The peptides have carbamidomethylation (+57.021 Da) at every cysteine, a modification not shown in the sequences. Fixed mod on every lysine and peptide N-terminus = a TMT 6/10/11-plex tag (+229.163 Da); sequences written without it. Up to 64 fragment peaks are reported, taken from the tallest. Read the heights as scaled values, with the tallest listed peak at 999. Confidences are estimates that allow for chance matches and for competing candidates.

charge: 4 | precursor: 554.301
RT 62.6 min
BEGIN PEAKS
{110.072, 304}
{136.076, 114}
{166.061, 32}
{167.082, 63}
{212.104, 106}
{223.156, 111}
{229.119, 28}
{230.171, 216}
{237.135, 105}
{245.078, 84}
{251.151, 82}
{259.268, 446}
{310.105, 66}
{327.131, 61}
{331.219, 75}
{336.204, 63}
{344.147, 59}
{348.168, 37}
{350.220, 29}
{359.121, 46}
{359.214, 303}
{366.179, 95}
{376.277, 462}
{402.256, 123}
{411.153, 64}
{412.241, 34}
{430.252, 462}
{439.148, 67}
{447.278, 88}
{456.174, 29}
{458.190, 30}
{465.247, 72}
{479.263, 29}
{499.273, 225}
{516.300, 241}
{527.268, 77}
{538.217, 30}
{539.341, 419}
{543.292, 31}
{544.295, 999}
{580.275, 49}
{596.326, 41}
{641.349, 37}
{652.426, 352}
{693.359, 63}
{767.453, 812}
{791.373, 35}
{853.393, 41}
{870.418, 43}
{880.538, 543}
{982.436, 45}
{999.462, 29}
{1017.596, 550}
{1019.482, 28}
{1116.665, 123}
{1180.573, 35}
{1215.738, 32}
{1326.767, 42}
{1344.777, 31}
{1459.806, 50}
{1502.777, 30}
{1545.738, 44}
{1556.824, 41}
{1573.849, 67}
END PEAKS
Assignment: EANPNDEVVHIDLYK, probability 99%
PTMs: only the fixed ones; Theoretical neutral mass: 2213.1734 Da; Intensity explained: 85%; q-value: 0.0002; Organism: Bacillus subtilis
Identified fragments:
BEGIN PEAKS
{110.072, 304} imm H
{136.076, 114} imm Y
{166.061, 32} unknown
{167.082, 63} unknown
{212.104, 106} NP internal
{223.156, 111} HI-CO internal
{229.119, 28} EV internal
{230.171, 216} tag ion
{237.135, 105} VH internal
{245.078, 84} DE internal
{251.151, 82} HI internal
{259.268, 446} unknown
{310.105, 66} unknown
{327.131, 61} PND internal
{331.219, 75} a(1)
{336.204, 63} VVH internal
{344.147, 59} DEV internal
{348.168, 37} unknown
{350.220, 29} VHI internal
{359.121, 46} NDE internal
{359.214, 303} b(1)
{366.179, 95} HID internal
{376.277, 462} y(1)
{402.256, 123} a(2)
{411.153, 64} unknown
{412.241, 34} b(2)-H2O
{430.252, 462} b(2)
{439.148, 67} unknown
{447.278, 88} unknown
{456.174, 29} PNDE internal
{458.190, 30} NDEV internal
{465.247, 72} EVVH internal
{479.263, 29} HIDL internal
{499.273, 225} unknown
{516.300, 241} a(3)
{527.268, 77} b(3)-NH3
{538.217, 30} unknown
{539.341, 419} y(2)
{543.292, 31} unknown
{544.295, 999} b(3)
{580.275, 49} unknown
{596.326, 41} unknown
{641.349, 37} b(4)
{652.426, 352} y(3)
{693.359, 63} unknown
{767.453, 812} y(4)
{791.373, 35} unknown
{853.393, 41} b(6)-NH3
{870.418, 43} b(6)
{880.538, 543} y(5)
{982.436, 45} b(7)-NH3
{999.462, 29} b(7)
{1017.596, 550} y(6)
{1019.482, 28} unknown
{1116.665, 123} y(7)
{1180.573, 35} b(9)-NH3
{1215.738, 32} y(8)
{1326.767, 42} y(9)-H2O
{1344.777, 31} y(9)
{1459.806, 50} y(10)
{1502.777, 30} unknown
{1545.738, 44} b(12)-NH3
{1556.824, 41} y(11)-NH3
{1573.849, 67} y(11)
END PEAKS

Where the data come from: organism=Bacillus subtilis PY79. The sample: strain: PY79; material: mature spores; extract: high pH reversed-phase peptide fraction; fraction: 1. The proteins underwent trypsin digestion. The spectra were recorded on Orbitrap Fusion.